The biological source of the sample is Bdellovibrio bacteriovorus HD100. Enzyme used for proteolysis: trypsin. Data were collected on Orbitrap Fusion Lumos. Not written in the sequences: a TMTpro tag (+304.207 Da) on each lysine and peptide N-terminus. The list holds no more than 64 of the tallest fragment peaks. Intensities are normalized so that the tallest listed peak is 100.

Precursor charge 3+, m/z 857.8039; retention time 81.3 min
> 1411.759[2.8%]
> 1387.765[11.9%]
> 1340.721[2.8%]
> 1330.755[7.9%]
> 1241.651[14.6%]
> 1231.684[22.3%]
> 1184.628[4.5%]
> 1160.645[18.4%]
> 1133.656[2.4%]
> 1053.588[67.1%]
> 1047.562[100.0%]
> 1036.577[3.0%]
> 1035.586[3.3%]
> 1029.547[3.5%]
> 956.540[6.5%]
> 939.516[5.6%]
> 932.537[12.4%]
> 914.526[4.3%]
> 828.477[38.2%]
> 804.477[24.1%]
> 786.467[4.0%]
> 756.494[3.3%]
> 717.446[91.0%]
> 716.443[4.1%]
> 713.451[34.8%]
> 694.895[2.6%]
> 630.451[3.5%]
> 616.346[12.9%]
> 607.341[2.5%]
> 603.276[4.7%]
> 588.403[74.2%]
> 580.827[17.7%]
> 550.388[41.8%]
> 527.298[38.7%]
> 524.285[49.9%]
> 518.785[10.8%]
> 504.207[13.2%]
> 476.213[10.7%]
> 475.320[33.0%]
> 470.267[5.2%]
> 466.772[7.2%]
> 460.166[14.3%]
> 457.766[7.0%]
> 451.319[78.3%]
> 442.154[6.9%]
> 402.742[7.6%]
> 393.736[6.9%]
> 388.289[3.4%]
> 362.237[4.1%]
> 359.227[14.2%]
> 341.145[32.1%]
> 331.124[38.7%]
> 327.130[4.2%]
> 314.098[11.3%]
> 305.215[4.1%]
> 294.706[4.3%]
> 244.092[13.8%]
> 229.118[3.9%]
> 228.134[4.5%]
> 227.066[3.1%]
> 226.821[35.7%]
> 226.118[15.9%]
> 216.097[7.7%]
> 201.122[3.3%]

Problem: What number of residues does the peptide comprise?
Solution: The peptide has 18 residues.

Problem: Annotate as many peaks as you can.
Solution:
| m/z | ion |
|---|---|
| 451.319 | y1 +K |
| 550.388 | y2 +V |
| 713.451 | y3 +Y |
| 828.477 | y4 +D |
| 956.540 | y5 +Q |
| 1053.588 | y6 +P |
| 527.298 | y6^2 |
| 1184.628 | y7 +M |
| 1241.651 | y8 +G |
| 1340.721 | y9 +V |
| 1411.759 | y10 +A |
| 362.237 | b1 +G |
| 475.320 | b2 +L |
| 588.403 | b3 +I |
| 717.446 | b4 +E |
| 804.477 | b5 +S |
| 932.537 | b6 +Q |
| 1047.562 | b7 +D |
| 1160.645 | b8 +I |
| 1231.684 | b9 +A |
| 1330.755 | b10 +V |
| 1387.765 | b11 +G |
| 939.516 | y5-NH3 |
| 1035.586 | y6-H2O |
| 518.785 | y6-NH3^2 |
| 786.467 | b5-H2O |
| 914.526 | b6-H2O |
| 1029.547 | b7-H2O |
| 201.122 | DI-CO internal |
| 216.097 | SQ internal |
| 226.118 | PQ internal |
| 228.134 | AVG internal |
| 229.118 | DI internal |
| 244.092 | QD internal |
| 331.124 | SQD internal |
| 341.145 | PQD internal |
| 460.166 | ESQD internal |
| 504.207 | PQDY internal |
| 603.276 | PQDYV internal |
| 305.215 | whole tag |

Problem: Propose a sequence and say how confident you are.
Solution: GLIESQDIAVGMPQDYVK (99%)

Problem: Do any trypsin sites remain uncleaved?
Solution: Count: 0.